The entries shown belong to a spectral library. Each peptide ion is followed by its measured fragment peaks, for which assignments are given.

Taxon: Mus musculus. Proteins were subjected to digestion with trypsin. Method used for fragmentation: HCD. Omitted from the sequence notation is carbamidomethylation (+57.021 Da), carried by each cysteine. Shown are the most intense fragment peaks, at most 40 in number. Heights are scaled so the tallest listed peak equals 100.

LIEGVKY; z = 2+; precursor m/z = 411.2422
104.05; 13.1
110.07; 7.5
120.08; 11.1
129.10; 100.0
135.12; 7.8
136.08; 15.2 "Y immonium"
147.11; 3.6
153.13; 3.5
165.05; 10.2
171.08; 21.1
173.13; 7.6
175.12; 9.5
182.08; 13.8 "y1"
185.16; 3.6
187.07; 7.7
199.18; 80.7 "a2"
203.12; 3.9
215.14; 4.1
219.08; 22.7
221.13; 12.3
227.18; 12.6 "b2"
228.17; 7.1
243.13; 4.0
247.07; 10.9
253.17; 7.5
270.19; 7.6
286.14; 5.1 "internal EGV"
293.15; 5.2 "y2-NH3"
300.15; 4.6 "internal IEG"
310.18; 34.3 "y2"
333.19; 10.2
371.23; 3.7
446.27; 19.0
460.25; 4.0
466.27; 7.7 "y4"
573.33; 7.1
577.31; 29.2
578.30; 3.8
595.31; 19.3 "y5"
708.40; 4.8 "y6"
Est. probability: 99%

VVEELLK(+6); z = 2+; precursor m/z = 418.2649
120.08; 21.8
129.10; 25.2
132.10; 8.2
135.12; 80.4 "y1-H2O"
141.10; 5.1
153.13; 3.1 "y1"
155.12; 7.1
171.15; 100.0 "a2"
175.12; 6.8
183.11; 5.1
199.14; 20.6 "b2"
200.14; 20.3
201.12; 4.9 "internal VE-CO"
229.12; 8.1 "internal VE"
231.10; 4.1 "internal EE-CO"
240.13; 6.5
246.16; 3.4
248.21; 26.3 "y2-H2O"
249.12; 6.5
249.19; 5.2 "y2-NH3"
259.09; 19.4 "internal EE"
266.22; 40.0 "y2"
267.11; 4.3
305.57; 7.8
311.16; 3.9
358.16; 12.6 "internal VEE"
366.18; 7.8
372.18; 6.2 "internal EEL"
377.20; 5.1
379.30; 14.5 "y3"
471.24; 3.4 "internal VEEL"
490.33; 4.0 "y4-H2O"
506.29; 3.1
508.34; 4.7 "y4"
524.26; 3.9
619.37; 10.1 "y5-H2O"
621.32; 29.1
637.39; 23.4 "y5"
736.45; 9.9 "y6"
749.41; 4.4
Est. probability: 99%